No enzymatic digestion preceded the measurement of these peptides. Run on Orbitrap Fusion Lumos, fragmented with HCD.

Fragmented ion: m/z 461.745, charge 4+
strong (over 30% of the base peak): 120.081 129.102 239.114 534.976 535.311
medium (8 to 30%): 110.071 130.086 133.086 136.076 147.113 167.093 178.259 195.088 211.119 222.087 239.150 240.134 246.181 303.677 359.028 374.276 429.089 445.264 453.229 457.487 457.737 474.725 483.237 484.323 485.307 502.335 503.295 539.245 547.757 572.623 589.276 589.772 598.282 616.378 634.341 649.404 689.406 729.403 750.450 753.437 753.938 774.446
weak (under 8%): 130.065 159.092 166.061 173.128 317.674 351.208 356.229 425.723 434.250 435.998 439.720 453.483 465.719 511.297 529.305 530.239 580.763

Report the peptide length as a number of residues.
Length: 14 residues.

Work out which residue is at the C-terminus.
Lysine, i.e. K.

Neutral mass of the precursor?
The neutral mass is 1842.951 Da, from (m/z − 1.00728) × 4.

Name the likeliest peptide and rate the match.
1) KMREWFSETFQKVK | 0.99

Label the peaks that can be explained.
147.11 y1 +K, 246.18 y2 +V, 374.28 y3 +K, 502.34 y4 +Q, 649.40 y5 +F, 750.45 y6 +T, 572.62 y13 3+, 439.72 b6 2+, 483.24 b7 2+ +S, 547.76 b8 2+ +E, 598.28 b9 2+ +T, 129.10 y1-H2O, 130.09 y1-NH3, 484.32 y4-H2O, 485.31 y4-NH3, 474.73 b7-NH3 2+, 539.25 b8-NH3 2+, 589.28 b9-H2O 2+, 589.77 b9-NH3 2+, 457.49 precursor-NH3 4+, 356.23 QKV internal, 503.30 FQKV internal, 120.08 Imm-F, 159.09 Imm-W, 457.74 precursor-NH3 4+ iso1